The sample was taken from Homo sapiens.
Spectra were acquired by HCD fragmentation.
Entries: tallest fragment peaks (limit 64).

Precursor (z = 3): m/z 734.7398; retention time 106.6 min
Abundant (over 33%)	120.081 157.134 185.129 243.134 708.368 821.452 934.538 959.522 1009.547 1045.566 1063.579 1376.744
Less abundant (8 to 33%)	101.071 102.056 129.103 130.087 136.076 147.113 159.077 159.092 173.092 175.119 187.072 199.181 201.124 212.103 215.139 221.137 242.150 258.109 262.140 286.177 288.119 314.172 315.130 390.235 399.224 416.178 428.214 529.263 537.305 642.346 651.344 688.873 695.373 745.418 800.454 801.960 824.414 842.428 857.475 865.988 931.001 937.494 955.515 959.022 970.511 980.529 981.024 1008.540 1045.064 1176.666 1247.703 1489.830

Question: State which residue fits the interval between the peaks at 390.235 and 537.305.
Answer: Taking the difference yields 147.070, in agreement with phenylalanine (F), residue mass 147.068.

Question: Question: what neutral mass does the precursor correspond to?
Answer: It comes to 2201.198 Da, via (m/z − 1.00728) × 3.

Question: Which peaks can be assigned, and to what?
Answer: 147.113 y1+ +K | 262.140 y2+ +D | 390.235 y3+ +K | 537.305 y4+ +F | 651.344 y5+ +N | 708.368 y6+ +G | 821.452 y7+ +L | 934.538 y8+ +L | 1063.579 y9+ +E | 1176.666 y10+ +L | 1247.703 y11+ +A | 1376.744 y12+ +E | 688.873 y12++ | 1489.830 y13+ +L | 745.418 y13++ | 801.960 y14++ +L | 865.988 y15++ +Q | 959.022 y17++ +GE | 1009.547 y18++ +T | 1045.064 y19++ +A | 185.129 b2+ +IA | 286.177 b3+ +T | 955.515 b9+ | 129.103 y1-H2O+ | 130.087 y1-NH3+ | 1045.566 y9-H2O+ | 857.475 y15-NH3++ | 695.373 b7-H2O+ | 937.494 b9-H2O+ | 1008.540 b10-H2O+ | 157.134 a2+ | 159.077 internal TG | 173.092 internal AT | 187.072 internal GE | 215.139 internal LE-CO | 242.150 internal QL | 243.134 internal LE | 258.109 internal EQ | 288.119 internal TGE | 314.172 internal LEA | 315.130 internal GEQ | 416.178 internal TGEQ | 428.214 internal GEQL | 101.071 imm(Q) | 102.056 imm(E) | 120.081 imm(F) | 959.522 y17++ 13C

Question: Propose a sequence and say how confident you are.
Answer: IATGEQLLEALELLGNFKDK (secure, 99%)